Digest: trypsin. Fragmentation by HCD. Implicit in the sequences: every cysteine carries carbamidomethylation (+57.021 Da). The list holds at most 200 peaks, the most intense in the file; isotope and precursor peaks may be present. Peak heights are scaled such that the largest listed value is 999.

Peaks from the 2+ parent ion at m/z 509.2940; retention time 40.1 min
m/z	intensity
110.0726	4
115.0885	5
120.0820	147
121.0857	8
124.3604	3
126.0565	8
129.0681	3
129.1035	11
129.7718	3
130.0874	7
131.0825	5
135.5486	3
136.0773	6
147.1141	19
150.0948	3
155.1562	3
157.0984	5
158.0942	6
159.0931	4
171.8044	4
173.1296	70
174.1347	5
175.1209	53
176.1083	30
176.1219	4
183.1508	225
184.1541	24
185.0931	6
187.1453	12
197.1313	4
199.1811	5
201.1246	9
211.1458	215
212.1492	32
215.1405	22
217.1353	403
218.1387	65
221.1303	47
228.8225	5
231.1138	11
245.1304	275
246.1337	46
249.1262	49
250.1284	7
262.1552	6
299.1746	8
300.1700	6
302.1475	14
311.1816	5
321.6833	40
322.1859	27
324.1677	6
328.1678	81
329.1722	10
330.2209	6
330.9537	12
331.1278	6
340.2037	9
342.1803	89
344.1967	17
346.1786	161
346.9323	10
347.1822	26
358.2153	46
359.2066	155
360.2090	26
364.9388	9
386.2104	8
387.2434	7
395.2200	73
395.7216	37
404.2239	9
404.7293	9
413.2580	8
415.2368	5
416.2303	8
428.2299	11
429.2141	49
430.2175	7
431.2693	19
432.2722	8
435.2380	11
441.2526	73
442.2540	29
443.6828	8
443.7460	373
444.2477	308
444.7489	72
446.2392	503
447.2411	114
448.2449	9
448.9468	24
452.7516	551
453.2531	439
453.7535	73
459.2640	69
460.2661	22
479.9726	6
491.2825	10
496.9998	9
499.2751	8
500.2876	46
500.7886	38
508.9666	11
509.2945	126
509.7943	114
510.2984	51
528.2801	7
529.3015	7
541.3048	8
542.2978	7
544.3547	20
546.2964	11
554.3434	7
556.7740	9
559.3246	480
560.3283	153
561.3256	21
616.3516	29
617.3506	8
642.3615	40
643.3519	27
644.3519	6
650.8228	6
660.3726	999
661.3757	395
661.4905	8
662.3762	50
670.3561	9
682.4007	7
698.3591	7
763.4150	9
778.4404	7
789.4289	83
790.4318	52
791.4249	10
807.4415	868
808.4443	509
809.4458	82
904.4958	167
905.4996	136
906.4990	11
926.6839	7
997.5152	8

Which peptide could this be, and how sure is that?
LPFTISPSR
Estimated confidence: 0.99

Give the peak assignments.
175.1209 (y1); 262.1552 (y2); 359.2066 (y3); 446.2392 (y4); 559.3246 (y5); 660.3726 (y6); 807.4415 (y7); 404.2239 (y7²⁺); 904.4958 (y8); 452.7516 (y8²⁺); 211.1458 (b2); 358.2153 (b3); 459.2640 (b4); 158.0942 (y1-NH3); 342.1803 (y3-NH3); 428.2299 (y4-H2O); 429.2141 (y4-NH3); 542.2978 (y5-NH3); 642.3615 (y6-H2O); 643.3519 (y6-NH3); 321.6833 (y6-H2O²⁺); 789.4289 (y7-H2O); 395.2200 (y7-H2O²⁺); 443.7460 (y8-H2O²⁺); 340.2037 (b3-H2O); 441.2526 (b4-H2O); 554.3434 (b5-H2O); 183.1508 (a2); 330.2209 (a3); 431.2693 (a4); 500.2876 (precursor-H2O²⁺); 509.2945 (precursor²⁺); 157.0984 (int. SP-CO); 173.1296 (int. IS-CO); 185.0931 (int. SP); 187.1453 (int. TI-CO); 197.1313 (int. TI-H2O); 201.1246 (int. IS); 215.1405 (int. TI); 217.1353 (int. PF-CO); 221.1303 (int. FT-CO); 231.1138 (int. FT-H2O); 245.1304 (int. PF); 249.1262 (int. FT); 328.1678 (int. PFT-H2O); 346.1786 (int. PFT); 546.2964 (int. PFTIS); 120.0820 (F immonium); 121.0857 (F immonium 13C); 174.1347 (int. IS-CO 13C); 176.1219 (y1 13C); 184.1541 (a2 13C); 212.1492 (b2 13C); 218.1387 (int. PF-CO 13C); 246.1337 (int. PF 13C); 250.1284 (int. FT 13C); 322.1859 (y6-H2O²⁺ 13C); 329.1722 (int. PFT-H2O 13C); 347.1822 (int. PFT 13C); 360.2090 (y3 13C); 395.7216 (y7-H2O²⁺ 13C); 404.7293 (y7²⁺ 13C); 430.2175 (y4-NH3 13C); 432.2722 (a4 13C); 442.2540 (b4-H2O 13C); 444.2477 (y8-H2O²⁺ 13C); 444.7489 (y8-H2O²⁺ 13C2); 447.2411 (y4 13C); 448.2449 (y4 13C2); 453.2531 (y8²⁺ 13C); 453.7535 (y8²⁺ 13C2); 460.2661 (b4 13C); 500.7886 (precursor-H2O²⁺ 13C); 509.7943 (precursor²⁺ 13C); 510.2984 (precursor²⁺ 13C2); 560.3283 (y5 13C); 644.3519 (y6-NH3 13C); 661.3757 (y6 13C); 662.3762 (y6 13C2); 790.4318 (y7-H2O 13C); 808.4443 (y7 13C); 809.4458 (y7 13C2); 905.4996 (y8 13C); 906.4990 (y8 13C2)

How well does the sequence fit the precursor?
Compared with the calculated m/z (509.2900), the error amounts to +7.8 ppm.

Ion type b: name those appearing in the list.
b2, b3 and b4.

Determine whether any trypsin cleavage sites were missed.
Count: 0.